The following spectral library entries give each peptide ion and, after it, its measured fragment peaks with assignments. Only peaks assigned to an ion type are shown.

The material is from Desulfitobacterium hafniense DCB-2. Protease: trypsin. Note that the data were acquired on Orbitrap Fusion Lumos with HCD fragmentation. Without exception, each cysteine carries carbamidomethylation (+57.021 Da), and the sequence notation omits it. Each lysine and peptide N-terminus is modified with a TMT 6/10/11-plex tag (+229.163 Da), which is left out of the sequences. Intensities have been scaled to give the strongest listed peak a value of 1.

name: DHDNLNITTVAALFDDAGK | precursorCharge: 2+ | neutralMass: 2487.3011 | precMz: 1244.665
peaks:
230.171 <0.779> <intact tag>;
253.094 <0.084> <int HD>;
345.199 <0.648> <b1>;
376.277 <0.257> <y1>;
433.299 <0.363> <y2>;
454.263 <0.198> <a2>;
482.258 <0.277> <b2>;
504.337 <0.848> <y3>;
579.275 <0.077> <b3-H2O>;
597.286 <1.000> <b3>;
619.364 <0.468> <y4>;
683.334 <0.133> <a4>;
711.329 <0.622> <b4>;
734.392 <0.203> <y5>;
796.419 <0.333> <a5>;
824.414 <0.319> <b5>;
881.461 <0.263> <y6>;
910.462 <0.130> <a6>;
920.446 <0.078> <b6-H2O>;
921.436 <0.107> <b6-NH3>;
938.457 <0.774> <b6>;
994.545 <0.185> <y7>;
1023.547 <0.155> <a7>;
1051.542 <0.235> <b7>;
1065.583 <0.191> <y8>;
1134.579 <0.104> <b8-H2O>;
1135.580 <0.110> <b8-H2O 13C>;
1136.619 <0.212> <y9>;
1152.590 <0.076> <b8>;
1235.626 <0.088> <b9-H2O>;
1236.628 <0.098> <b9-H2O 13C>;
1437.785 <0.098> <y12>;
1438.788 <0.134> <y12 13C>
Confidence: 99%

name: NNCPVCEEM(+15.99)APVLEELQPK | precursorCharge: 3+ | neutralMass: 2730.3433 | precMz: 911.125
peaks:
169.134 <0.268> <int PV-CO>;
197.129 <0.184> <int PV>;
230.171 <0.186> <intact tag>;
243.135 <0.089> <int LE>;
259.093 <0.067> <int EE>;
290.082 <0.092> <int CE>;
310.214 <0.074> <int PVL>;
372.178 <0.071> <int LEE>;
376.277 <0.198> <y1>;
419.125 <0.091> <int CEE>;
439.257 <0.073> <int PVLE>;
458.258 <0.086> <b2>;
473.331 <1.000> <y2>;
568.300 <0.057> <int PVLEE>;
583.379 <0.063> <y3-H2O>;
584.363 <0.119> <y3-NH3>;
590.294 <0.117> <a3>;
601.390 <0.088> <y3>;
618.289 <0.392> <b3>;
714.475 <0.070> <y4>;
715.342 <0.052> <b4>;
786.416 <0.149> <a5>;
814.411 <0.471> <b5>;
843.517 <0.054> <y5>;
946.447 <0.052> <a6>;
972.560 <0.072> <y6>;
974.442 <0.165> <b6>;
1085.645 <0.052> <y7>;
1103.485 <0.153> <b7>;
1204.532 <0.044> <a8>;
1232.527 <0.216> <b8>;
1281.766 <0.046> <y9>;
1315.564 <0.088> <b9-CH4SO>;
1379.562 <0.083> <b9>;
1386.601 <0.062> <b10-CH4SO>;
1450.602 <0.075> <b10>
Confidence: 99%